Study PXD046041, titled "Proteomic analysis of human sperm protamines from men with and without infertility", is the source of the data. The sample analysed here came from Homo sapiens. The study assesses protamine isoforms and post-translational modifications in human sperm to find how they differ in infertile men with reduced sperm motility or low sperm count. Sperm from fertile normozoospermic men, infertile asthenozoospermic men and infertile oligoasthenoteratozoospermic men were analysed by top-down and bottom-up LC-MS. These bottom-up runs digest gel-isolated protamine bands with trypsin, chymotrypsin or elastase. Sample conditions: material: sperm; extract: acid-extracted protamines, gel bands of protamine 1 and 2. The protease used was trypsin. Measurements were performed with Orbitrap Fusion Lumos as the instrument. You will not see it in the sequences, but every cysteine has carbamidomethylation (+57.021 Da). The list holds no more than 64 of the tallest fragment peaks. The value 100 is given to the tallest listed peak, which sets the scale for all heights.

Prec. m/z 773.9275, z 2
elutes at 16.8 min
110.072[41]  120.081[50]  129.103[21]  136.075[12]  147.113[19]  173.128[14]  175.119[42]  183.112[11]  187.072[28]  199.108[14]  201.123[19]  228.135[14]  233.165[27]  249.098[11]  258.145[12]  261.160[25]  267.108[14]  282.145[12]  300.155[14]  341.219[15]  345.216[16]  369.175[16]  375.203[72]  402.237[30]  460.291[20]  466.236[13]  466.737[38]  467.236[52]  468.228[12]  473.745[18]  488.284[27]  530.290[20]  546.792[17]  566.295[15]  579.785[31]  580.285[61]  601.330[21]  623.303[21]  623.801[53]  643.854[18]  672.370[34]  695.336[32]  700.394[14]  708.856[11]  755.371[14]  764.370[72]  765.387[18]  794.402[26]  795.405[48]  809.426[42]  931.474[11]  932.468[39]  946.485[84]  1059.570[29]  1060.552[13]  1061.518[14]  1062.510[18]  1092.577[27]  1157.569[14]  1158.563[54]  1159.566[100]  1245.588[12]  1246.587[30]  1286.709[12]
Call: FLNLIHHAAQGPTK
Probability: 99%
Other candidates: nothing close
Modifications: none
Molecular formula: C71H111N21O18
Monoisotopic mass: 1545.8416 Da
Mass error: -0.7 ppm
Matched intensity: 37%
From protein: Protein CFAP144P1 (CFAP144P1, Q6ZVS7)
Protein positions: 67-80
Precursor neutral mass: 1545.840 Da
Order taken from the database: P12-T13
Labelled peaks:
110.072[41][imm. H]  120.081[50][imm. F]  129.103[21][y1-H2O]  136.075[12][?]  147.113[19][y1]  173.128[14][?]  175.119[42][?]  183.112[11][?]  187.072[28][?]  199.108[14][?]  201.123[19][?]  228.135[14][?]  233.165[27][a2]  249.098[11][?]  258.145[12][?]  261.160[25][b2]  267.108[14][?]  282.145[12][?]  300.155[14][?]  341.219[15][int(LNL)]  345.216[16][y3]  369.175[16][?]  375.203[72][b3]  402.237[30][y4]  460.291[20][a4]  466.236[13][?]  466.737[38][?]  467.236[52][?]  468.228[12][?]  473.745[18][y9^2+]  488.284[27][b4]  530.290[20][y5]  546.792[17][?]  566.295[15][?]  579.785[31][?]  580.285[61][?]  601.330[21][y6]  623.303[21][?]  623.801[53][?]  643.854[18][y12^2+]  672.370[34][y7]  695.336[32][?]  700.394[14][y13^2+]  708.856[11][?]  755.371[14][?]  764.370[72][?]  765.387[18][?]  794.402[26][?]  795.405[48][?]  809.426[42][y8]  931.474[11][?]  932.468[39][?]  946.485[84][y9]  1059.570[29][y10]  1060.552[13][?]  1061.518[14][?]  1062.510[18][?]  1092.577[27][?]  1157.569[14][?]  1158.563[54][?]  1159.566[100][?]  1245.588[12][?]  1246.587[30][?]  1286.709[12][y12]